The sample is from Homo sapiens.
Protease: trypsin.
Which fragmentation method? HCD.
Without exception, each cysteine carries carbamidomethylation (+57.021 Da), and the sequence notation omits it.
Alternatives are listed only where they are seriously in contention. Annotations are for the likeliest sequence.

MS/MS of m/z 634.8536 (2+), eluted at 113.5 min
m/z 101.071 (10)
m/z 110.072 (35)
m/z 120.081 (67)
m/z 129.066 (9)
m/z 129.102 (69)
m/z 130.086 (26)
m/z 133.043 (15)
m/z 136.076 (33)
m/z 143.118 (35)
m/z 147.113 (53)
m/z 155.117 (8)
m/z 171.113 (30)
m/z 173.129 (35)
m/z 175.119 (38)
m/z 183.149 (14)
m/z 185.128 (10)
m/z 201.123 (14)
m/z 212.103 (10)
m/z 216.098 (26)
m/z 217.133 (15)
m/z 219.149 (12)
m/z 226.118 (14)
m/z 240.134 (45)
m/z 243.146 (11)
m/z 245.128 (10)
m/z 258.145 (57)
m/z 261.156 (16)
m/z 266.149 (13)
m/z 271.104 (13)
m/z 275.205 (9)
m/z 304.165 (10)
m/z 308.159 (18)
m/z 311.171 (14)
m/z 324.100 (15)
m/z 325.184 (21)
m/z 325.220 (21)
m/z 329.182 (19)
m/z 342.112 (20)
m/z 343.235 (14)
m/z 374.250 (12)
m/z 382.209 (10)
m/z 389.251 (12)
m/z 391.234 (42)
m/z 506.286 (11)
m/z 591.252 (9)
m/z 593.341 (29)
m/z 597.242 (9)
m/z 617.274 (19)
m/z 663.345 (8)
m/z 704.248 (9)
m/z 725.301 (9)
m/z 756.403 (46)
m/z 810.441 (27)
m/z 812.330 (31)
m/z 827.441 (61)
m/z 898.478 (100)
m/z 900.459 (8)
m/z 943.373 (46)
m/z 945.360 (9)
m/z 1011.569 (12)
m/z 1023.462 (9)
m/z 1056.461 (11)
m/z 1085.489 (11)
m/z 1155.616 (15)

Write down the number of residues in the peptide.
The peptide is 12 residues long.

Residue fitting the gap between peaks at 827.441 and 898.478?
The gap amounts to 71.037; the matching residue is alanine (A) at residue mass 71.037.

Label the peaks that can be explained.
y1 at 147.113, y2 at 275.205, y3 at 389.251, y5 at 593.341, y6 at 756.403, y7 at 827.441, y8 at 898.478, y9 at 1011.569, y9^2+ at 506.286, y11 at 1155.616, b2 at 171.113, b3 at 258.145, y1-H2O at 129.102, y1-NH3 at 130.086, b3-H2O at 240.134, a2 at 143.118, SI-CO internal at 173.129, IA internal at 185.128, SI internal at 201.123, NK internal at 243.146, GSIA internal at 329.182, imm(F) at 120.081, imm(Y) at 136.076

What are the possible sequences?
LGSIAAYGFNKK
Confidence in the match: 99%

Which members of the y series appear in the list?
y1, y2, y3, y5, y6, y7, y8, y9 and y11.

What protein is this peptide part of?
Cytosolic 5'-nucleotidase 1B (NT5C1B, Q96P26), residues 596 to 607.

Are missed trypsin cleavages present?
1 found, after K11.

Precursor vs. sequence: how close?
A theoretical m/z of 634.8535 puts the error at +0.1 ppm.